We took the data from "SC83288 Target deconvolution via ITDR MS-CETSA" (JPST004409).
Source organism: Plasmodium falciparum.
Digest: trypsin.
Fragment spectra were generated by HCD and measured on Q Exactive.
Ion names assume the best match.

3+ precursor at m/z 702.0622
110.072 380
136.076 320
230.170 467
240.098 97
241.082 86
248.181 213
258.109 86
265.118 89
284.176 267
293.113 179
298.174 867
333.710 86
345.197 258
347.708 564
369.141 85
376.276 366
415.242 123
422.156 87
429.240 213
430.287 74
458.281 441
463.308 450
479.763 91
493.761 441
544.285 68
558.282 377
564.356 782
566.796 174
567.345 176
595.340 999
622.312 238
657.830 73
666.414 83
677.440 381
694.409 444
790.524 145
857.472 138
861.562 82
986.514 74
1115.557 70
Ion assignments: 376.276 (y1 +K[TMT6plex]), 463.308 (y2 +S), 564.356 (y3 +T), 677.440 (y4 +I), 790.524 (y5 +L), 861.562 (y6 +A), 345.197 (b1 +[TMT6plex]-D), 458.281 (b2 +L), 595.340 (b3 +H), 298.174 (b3^2+), 694.409 (b4 +V), 347.708 (b4^2+), 857.472 (b5 +Y), 429.240 (b5^2+), 986.514 (b6 +E), 493.761 (b6^2+), 1115.557 (b7 +E), 558.282 (b7^2+), 622.312 (b8^2+ +Q), 657.830 (b9^2+ +A), 430.287 (a2), 567.345 (a3), 666.414 (a4), 240.098 (internal EQ-18), 258.109 (internal EQ), 265.118 (internal YE-28), 293.113 (internal YE), 422.156 (internal YEE), 110.072 (imm H), 136.076 (imm Y), 230.170 (intact tag)
Sequences that fit:
- [TMT6plex]-DLHVYEEQALITSK[TMT6plex] 0.99
Mods: a TMT 6/10/11-plex tag on the N-terminus and a TMT 6/10/11-plex tag on K14
Chemical formula: C89[13C]8H156N20[15N]2O29
Error: +1.4 ppm
Share of listed intensity explained: 89%
Cleavages seen: 13 of 13
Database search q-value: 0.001
Protein's organism: Plasmodium falciparum